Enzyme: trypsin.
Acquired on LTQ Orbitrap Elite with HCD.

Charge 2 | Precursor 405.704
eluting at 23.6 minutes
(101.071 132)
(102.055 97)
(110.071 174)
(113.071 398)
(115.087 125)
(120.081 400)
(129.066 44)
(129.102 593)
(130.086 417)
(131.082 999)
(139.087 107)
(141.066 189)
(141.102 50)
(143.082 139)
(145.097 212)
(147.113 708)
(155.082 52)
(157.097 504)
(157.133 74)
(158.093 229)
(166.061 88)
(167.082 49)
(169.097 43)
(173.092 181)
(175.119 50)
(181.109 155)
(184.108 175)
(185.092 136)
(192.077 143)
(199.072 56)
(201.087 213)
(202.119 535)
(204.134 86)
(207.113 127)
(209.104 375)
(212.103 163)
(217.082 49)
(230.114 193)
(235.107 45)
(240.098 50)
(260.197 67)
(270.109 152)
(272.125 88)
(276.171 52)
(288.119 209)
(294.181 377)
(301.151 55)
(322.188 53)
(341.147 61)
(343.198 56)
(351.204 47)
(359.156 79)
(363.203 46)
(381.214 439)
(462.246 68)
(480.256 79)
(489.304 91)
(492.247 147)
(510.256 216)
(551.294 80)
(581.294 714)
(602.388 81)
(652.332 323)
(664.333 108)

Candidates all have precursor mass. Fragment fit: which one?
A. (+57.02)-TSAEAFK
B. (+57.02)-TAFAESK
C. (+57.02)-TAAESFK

Best fit: C
Matched b and y ions by option: 3 for A, 4 for B and 8 for C.

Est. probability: 0.90
Assignments:
102.055,imm(E)
115.087,internal AA-CO
120.081,imm(F)
129.102,y1-H2O
130.086,y1-NH3
131.082,a1
143.082,internal AA
147.113,y1
173.092,internal AE-CO
199.072,internal ES-H2O
201.087,internal AE
202.119,a2
207.113,internal SF-CO
212.103,b2-H2O
217.082,internal ES
230.114,b2
235.107,internal SF
270.109,internal AES-H2O
272.125,internal AAE
276.171,y2-H2O
288.119,internal AES
294.181,y2
301.151,b3
359.156,internal AAES
363.203,y3-H2O
381.214,y3
492.247,y4-H2O
510.256,y4
581.294,y5
652.332,y6